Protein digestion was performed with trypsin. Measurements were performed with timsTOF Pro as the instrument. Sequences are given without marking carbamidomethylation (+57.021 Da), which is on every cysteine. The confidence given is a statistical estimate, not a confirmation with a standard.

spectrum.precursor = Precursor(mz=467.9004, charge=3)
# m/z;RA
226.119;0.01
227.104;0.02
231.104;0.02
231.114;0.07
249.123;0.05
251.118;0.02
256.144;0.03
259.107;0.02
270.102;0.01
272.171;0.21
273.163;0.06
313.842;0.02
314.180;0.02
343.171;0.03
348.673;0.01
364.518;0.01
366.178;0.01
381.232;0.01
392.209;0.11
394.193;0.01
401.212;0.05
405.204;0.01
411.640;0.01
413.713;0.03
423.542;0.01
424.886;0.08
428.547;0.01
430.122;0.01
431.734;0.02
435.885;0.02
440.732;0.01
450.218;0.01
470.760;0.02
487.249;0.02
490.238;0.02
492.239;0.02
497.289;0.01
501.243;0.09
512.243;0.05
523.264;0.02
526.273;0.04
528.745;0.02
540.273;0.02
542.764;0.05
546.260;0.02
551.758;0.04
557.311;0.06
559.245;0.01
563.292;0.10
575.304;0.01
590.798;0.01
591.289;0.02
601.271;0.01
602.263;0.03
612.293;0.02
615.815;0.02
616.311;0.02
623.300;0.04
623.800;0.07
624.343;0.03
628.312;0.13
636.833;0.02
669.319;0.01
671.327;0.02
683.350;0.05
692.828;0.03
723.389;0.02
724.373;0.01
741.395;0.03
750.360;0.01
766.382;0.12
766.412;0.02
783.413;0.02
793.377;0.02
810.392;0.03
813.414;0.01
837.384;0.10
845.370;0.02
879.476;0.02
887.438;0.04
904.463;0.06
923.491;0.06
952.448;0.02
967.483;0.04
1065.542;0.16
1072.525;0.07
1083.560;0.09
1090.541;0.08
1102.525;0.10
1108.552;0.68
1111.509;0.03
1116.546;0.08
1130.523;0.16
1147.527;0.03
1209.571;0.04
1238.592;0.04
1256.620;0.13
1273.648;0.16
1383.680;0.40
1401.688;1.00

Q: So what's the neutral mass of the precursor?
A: 1400.679 Da; that is (m/z − 1.00728) times 3.

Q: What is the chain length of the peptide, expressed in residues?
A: It has 11 residues.

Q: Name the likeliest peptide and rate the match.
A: EFGERPEREPR 0.99

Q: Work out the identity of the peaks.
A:
mz,ion
249.123,a2
259.107,b2-H2O
272.171,y2
343.171,int(GER)
392.209,y6²⁺
401.212,y3
424.886,y10³⁺
490.238,int(FGER)
492.239,b8-H2O²⁺
501.243,b8²⁺
512.243,int(ERPE)
526.273,y8-NH3²⁺
557.311,y4
563.292,y9²⁺
601.271,b5-H2O
602.263,b5-NH3
628.312,y10-NH3²⁺
636.833,y10²⁺
669.319,y5-NH3
766.382,y6-NH3
783.413,y6
845.370,b7
1102.525,a9
1108.552,y9-NH3
1130.523,b9
1209.571,b10-H2O
1401.688,prec